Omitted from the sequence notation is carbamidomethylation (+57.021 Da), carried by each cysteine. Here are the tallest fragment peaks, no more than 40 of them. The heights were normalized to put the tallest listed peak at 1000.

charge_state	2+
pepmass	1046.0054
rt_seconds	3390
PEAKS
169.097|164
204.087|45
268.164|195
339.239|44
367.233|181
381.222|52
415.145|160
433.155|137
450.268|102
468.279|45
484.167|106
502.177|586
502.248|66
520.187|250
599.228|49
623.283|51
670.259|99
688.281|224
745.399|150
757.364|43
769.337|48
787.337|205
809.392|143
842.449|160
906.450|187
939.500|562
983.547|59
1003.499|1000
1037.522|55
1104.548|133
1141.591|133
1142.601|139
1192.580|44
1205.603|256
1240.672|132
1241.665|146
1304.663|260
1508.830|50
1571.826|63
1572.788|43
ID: (+42.01)-SSDTSPAVVTTPPPPSM(+15.99)PHK (0.99)
Mods: acetylation on the N-terminus and oxidation on M17; Formula: C90H143N23O32S; Precursor error: -1.3 ppm; Explained intensity: 90%; Species: Mus musculus; Stretches of unproven order: S1-T4, P6-A7, P14-M17, P18-K20
Interpreted peaks: 381.22: y3, 809.39: y7, 906.45: y8, 1003.50: y9, 1104.55: y10, 1205.60: y11, 1304.66: y12, 1571.83: y15, 433.16: b4, 520.19: b5, 688.28: b7, 787.34: b8, 745.40: y7-64, 842.45: y8-64, 939.50: y9-64, 1141.59: y11-64, 1240.67: y12-64, 415.15: b4-18, 502.18: b5-18, 599.23: b6-18, 670.26: b7-18, 769.34: b8-18, 169.10: int. PA, 268.16: int. PAV, 367.23: int. PAVV, 468.28: int. PAVVT, 623.28: int. PPPPSM(+15.99), 1142.60: y11-64 M+1, 1241.67: y12-64 M+1

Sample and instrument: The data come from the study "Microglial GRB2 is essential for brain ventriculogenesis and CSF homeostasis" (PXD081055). The analysed material came from Mus musculus. Sample details: material: whole brain; genotype: wild type (Grb2 fl/fl control). Proteins were cut into peptides with trypsin. Instrument: Q Exactive Plus; fragmentation: HCD.